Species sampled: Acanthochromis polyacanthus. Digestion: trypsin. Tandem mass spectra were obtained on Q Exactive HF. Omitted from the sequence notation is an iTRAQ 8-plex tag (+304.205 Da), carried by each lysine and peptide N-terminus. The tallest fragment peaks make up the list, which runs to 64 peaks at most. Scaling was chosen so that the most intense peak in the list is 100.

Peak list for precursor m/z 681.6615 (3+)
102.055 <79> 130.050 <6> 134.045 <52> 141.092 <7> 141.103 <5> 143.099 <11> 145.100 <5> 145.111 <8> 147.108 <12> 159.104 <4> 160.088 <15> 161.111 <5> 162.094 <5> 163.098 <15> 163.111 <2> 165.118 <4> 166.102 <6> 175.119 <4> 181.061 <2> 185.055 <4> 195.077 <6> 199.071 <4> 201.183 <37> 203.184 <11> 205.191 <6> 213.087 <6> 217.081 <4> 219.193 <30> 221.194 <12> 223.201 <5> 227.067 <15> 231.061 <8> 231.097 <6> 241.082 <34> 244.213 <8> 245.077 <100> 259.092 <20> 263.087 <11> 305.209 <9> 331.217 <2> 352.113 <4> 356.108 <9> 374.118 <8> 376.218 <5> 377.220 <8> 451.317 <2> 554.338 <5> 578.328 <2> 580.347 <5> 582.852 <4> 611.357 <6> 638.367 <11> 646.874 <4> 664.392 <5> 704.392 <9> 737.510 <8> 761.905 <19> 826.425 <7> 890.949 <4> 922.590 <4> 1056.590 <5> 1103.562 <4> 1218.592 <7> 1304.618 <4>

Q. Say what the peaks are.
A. y1 +D (134.045) | y2 +E (263.087) | b1 +K (737.510) | b3 +GQ (922.590) | b6^2 +GGA (554.338) | b7^2 +G (582.852) | b8^2 +G (611.357) | b9^2 +A (646.874) | b10^2 +D (704.392) | b11^2 +D (761.905) | b12^2 +E (826.425) | b13^2 +E (890.949) | y2-H2O (245.077) | y3-H2O (374.118) | b9-NH3^2 (638.367) | imm(E) (102.055) | intact tag (305.209)

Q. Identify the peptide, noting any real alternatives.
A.
  KGQGGAGGADDEEED - 0.99

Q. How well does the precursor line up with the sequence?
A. The deviation from the calculated m/z of 681.6623 is -1.1 ppm.